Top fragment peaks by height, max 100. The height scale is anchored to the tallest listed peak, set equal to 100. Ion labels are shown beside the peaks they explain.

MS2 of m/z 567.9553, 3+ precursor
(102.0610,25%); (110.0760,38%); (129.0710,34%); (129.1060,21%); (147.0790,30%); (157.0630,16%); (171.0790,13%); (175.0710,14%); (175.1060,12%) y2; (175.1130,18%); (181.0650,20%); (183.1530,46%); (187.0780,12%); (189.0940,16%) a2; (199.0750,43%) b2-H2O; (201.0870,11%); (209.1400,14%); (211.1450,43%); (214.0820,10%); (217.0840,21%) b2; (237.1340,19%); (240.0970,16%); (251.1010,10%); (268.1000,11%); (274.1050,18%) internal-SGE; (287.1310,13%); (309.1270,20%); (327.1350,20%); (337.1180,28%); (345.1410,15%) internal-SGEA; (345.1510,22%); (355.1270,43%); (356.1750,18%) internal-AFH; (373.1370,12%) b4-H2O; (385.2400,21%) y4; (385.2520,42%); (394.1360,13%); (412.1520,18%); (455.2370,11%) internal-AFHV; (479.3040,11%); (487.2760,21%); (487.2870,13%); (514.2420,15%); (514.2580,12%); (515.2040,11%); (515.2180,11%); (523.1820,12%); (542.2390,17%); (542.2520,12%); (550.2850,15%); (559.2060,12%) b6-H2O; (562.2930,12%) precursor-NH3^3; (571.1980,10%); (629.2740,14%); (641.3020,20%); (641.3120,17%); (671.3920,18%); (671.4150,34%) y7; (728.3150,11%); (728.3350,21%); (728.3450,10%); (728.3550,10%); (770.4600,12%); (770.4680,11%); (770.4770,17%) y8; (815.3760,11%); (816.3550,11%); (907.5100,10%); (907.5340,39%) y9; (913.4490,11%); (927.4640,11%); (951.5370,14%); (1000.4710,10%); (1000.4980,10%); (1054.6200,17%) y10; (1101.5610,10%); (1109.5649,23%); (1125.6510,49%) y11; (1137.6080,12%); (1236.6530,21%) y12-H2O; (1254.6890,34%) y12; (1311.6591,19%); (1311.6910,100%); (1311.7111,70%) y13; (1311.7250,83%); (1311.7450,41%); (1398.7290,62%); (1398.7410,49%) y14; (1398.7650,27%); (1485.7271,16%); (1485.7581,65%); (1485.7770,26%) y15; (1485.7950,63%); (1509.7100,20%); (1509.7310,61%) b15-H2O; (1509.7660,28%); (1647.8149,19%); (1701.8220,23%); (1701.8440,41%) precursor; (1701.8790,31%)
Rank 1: ESSSGEAFHVGKTPIVG - 99%
Error: +4.2 ppm
Backbone bonds with an ion: 11 of 16
Protein match: Alpha-2-HS-glycoprotein (AHSG, P12763)
Location: 322-338
Species: Bos taurus
Measured neutral mass: 1700.844 Da
Stretches of unproven order: E1-S2, G11-T13, P14-I15, V16-G17

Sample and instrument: The biological material was derived from Homo sapiens. Recorded for this sample: run type: fraction series; strain: IHW09100; material: HLA-homozygous B lymphoblastoid cells; medium: RPMI with 15% fetal bovine serum and sodium pyruvate; extract: HLA-DQ-bound peptides (SPVL3 antibody affinity eluate); fraction: RP-HPLC fraction 19. Measurement was carried out with no protease digestion. The mass spectrometer was TripleTOF 5600.